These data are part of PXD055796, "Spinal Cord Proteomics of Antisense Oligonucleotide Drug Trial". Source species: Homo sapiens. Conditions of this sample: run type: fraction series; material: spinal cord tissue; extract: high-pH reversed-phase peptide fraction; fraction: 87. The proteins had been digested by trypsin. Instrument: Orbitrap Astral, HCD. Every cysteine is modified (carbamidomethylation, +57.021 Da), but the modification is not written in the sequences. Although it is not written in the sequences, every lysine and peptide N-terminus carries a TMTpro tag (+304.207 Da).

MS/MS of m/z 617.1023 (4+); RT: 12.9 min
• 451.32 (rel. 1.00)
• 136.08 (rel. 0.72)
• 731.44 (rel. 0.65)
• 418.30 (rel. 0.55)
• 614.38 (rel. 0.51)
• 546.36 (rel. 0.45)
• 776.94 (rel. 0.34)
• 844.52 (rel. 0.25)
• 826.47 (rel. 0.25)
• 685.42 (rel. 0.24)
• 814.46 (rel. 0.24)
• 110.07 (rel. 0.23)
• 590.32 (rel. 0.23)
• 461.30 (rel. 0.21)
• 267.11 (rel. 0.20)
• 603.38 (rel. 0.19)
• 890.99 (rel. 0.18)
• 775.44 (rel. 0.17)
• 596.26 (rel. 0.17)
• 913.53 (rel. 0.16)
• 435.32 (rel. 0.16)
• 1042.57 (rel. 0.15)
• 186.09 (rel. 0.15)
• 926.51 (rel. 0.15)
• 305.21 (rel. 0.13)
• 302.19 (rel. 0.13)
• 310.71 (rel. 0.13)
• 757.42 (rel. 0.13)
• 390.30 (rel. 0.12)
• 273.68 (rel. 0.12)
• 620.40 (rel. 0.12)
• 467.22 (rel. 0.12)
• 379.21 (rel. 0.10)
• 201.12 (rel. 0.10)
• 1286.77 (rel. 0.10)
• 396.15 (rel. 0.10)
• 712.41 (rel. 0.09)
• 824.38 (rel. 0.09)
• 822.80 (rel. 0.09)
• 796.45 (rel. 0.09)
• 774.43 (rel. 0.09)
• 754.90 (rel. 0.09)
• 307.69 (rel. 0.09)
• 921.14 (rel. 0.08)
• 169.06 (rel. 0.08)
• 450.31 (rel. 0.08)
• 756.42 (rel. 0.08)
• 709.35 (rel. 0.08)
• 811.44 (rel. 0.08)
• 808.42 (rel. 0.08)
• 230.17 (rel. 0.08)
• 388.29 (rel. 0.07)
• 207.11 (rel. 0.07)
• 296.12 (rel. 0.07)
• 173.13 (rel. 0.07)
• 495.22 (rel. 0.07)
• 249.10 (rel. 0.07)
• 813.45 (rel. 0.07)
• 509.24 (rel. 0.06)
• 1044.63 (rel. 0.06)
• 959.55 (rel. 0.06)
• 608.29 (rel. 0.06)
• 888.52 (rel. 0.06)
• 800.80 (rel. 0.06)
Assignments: y1 +K (451.32), y2 +Y (614.38), y2(2+) (307.69), y3 +A (685.42), y4 +E (814.46), y5 +V (913.53), y6 +E (1042.57), y7(2+) +H (590.32), y10(2+) +SIE (754.90), y11(2+) +L (811.44), b1 +L (418.30), b2 +Q (546.36), b3 +G (603.38), b4 +Q (731.44), b5 +L (844.52), b7 +LS (1044.63), b9 +IE (1286.77), b10(2+) +H (712.41), b11(2+) +E (776.94), b12(2+) +V (826.47), b13(2+) +E (890.99), b14(2+) +A (926.51), y4-18 (796.45), a1 (390.30), internal LS-28 (173.13), internal QG (186.09), internal LS (201.12), internal EH-18 (249.10), internal EH (267.11), internal EHE (396.15), internal SIEH (467.22), internal EHEV (495.22), internal IEHE (509.24), H immonium (110.07), Y immonium (136.08), cleaved tag (305.21)
Call: LQGQLLSIEHEVEAYK (confidence 99%)
Molecular formula: C99[13C]14H183N23[15N]4O33 | Mass error: -0.9 ppm | Backbone bonds with an ion: 14 of 15 | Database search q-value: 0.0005 | Protein: Dynamin-3 (DNM3, Q9UQ16) | Organism: Homo sapiens | Precursor neutral mass: 2464.380 Da